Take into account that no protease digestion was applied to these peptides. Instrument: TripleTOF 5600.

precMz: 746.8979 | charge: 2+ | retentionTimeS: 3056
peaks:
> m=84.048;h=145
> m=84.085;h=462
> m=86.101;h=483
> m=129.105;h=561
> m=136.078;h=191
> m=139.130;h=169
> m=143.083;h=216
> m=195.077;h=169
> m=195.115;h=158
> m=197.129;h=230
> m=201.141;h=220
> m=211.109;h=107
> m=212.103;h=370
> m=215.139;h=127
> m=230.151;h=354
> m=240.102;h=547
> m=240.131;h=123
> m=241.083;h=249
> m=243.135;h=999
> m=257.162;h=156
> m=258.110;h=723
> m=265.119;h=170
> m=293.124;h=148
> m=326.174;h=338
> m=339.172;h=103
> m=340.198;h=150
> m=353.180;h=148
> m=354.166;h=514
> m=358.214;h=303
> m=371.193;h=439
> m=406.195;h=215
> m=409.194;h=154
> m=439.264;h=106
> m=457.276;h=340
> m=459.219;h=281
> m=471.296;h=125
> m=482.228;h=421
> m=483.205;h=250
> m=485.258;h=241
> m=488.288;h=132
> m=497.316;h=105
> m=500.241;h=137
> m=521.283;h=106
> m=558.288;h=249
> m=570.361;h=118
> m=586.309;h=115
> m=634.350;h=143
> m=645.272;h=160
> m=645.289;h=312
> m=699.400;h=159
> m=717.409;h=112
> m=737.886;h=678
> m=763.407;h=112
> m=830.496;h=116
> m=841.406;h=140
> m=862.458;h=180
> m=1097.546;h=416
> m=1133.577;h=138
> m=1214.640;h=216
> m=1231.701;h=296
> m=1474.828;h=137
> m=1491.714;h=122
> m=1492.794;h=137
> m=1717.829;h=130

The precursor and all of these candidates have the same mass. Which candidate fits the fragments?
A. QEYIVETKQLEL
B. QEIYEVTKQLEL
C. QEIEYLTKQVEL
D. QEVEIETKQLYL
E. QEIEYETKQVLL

C fits best. In terms of matched b and y ions, the counts are 1 for A, 3 for B, 6 for C, 1 for D and 4 for E.

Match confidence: 99%
Assignments: 136.078 (immonium Y), 197.129 (int. LT-H2O), 215.139 (int. LT), 230.151 (int. TK), 240.102 (b2-H2O), 241.083 (b2-NH3), 243.135 (y2-H2O), 257.162 (int. KQ), 258.110 (b2), 353.180 (b3-H2O), 354.166 (b3-NH3), 371.193 (b3), 406.195 (int. IEY), 457.276 (int. TKQV), 471.296 (int. LTKQ), 482.228 (b4-H2O), 483.205 (b4-NH3), 488.288 (y8-H2O^2), 500.241 (b4), 558.288 (b9-H2O^2), 645.289 (b5-H2O), 699.400 (y6-H2O), 717.409 (y6), 737.886 (precursor-H2O^2), 830.496 (y7), 1133.577 (b9), 1214.640 (b10-H2O), 1492.794 (precursor)